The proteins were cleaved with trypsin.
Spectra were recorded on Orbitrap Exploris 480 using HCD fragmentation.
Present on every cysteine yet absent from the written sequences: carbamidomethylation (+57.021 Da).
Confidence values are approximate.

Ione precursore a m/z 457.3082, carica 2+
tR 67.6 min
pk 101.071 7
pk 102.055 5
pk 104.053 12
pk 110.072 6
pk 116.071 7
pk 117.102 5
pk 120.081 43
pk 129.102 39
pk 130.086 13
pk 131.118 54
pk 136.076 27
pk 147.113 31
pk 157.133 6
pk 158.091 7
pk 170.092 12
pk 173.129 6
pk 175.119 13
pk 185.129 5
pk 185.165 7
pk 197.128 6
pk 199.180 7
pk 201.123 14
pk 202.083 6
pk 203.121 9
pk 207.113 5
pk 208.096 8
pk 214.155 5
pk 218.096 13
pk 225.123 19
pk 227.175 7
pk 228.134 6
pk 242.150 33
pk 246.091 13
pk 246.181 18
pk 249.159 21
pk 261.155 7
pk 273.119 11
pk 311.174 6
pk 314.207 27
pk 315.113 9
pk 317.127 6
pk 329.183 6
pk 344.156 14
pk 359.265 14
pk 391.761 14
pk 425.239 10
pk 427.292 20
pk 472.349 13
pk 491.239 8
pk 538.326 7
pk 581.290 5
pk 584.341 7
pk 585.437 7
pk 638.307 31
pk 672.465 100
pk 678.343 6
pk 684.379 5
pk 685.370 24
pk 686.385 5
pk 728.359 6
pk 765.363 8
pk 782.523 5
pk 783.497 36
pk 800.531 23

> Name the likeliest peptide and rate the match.
#1 LQSILLVK 99%

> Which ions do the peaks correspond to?
y(6)+ = 672.465, y(1)-H2O+ = 129.102, y(7)-NH3+ = 783.497, b(2)+ = 242.150, y(1)+ = 147.113, SIL internal = 314.207, y(7)+ = 800.531, SILL internal = 427.292, b(2)-NH3+ = 225.123, y(2)+ = 246.181, y(3)+ = 359.265, y(7)-H2O++ = 391.761, y(4)+ = 472.349, y(1)-NH3+ = 130.086, b(4)-NH3+ = 425.239, b(5)-NH3+ = 538.326, imm(Q) = 101.071, y(5)+ = 585.437, b(3)-H2O+ = 311.174, b(3)+ = 329.183, a(2)+ = 214.155

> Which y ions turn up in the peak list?
y1, y2, y3, y4, y5, y6 and y7.

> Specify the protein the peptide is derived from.
Tyrosine specific protein phosphatases domain-containing protein (HMPREF2531_01734, A0A139LL29, Bacteroides intestinalis), residues 383 to 390 (shared; other genes: 5).

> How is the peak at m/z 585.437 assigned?
At m/z 585.437 the ion is y(5)+, which denotes the last 5 residues (ILLVK), charge 1+.

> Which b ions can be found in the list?
b2 and b3.